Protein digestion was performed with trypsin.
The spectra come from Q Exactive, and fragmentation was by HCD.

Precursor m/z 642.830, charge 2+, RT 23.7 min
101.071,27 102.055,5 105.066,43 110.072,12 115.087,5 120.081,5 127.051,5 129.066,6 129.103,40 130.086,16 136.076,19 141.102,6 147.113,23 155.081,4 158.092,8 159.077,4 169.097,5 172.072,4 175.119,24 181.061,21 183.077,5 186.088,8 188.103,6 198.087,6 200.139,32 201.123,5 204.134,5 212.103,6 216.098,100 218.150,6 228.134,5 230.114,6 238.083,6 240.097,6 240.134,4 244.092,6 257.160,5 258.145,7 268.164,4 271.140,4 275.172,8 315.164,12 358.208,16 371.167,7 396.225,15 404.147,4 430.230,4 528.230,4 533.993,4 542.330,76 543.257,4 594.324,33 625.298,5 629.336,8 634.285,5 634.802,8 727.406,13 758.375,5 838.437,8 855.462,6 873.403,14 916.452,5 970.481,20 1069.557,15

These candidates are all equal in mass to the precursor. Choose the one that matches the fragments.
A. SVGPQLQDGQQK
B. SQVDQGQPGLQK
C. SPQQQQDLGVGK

Answer: B, SQVDQGQPGLQK. In terms of matched b and y ions, the counts are 2 for A, 9 for B and 2 for C.

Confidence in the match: confident, 99%
Ions assigned: 216.098 b2; 542.330 y5; 129.103 y1-H2O; 101.071 imm(Q); 147.113 y1; 970.481 y9; 130.086 y1-NH3; 396.225 internal QPGL; 1069.557 y10; 727.406 y7; 315.164 b3; 275.172 y2; 838.437 y8-NH3; 258.145 y2-NH3; 188.103 a2; 855.462 y8; 198.087 b2-H2O; 257.160 y2-H2O; 268.164 internal PGL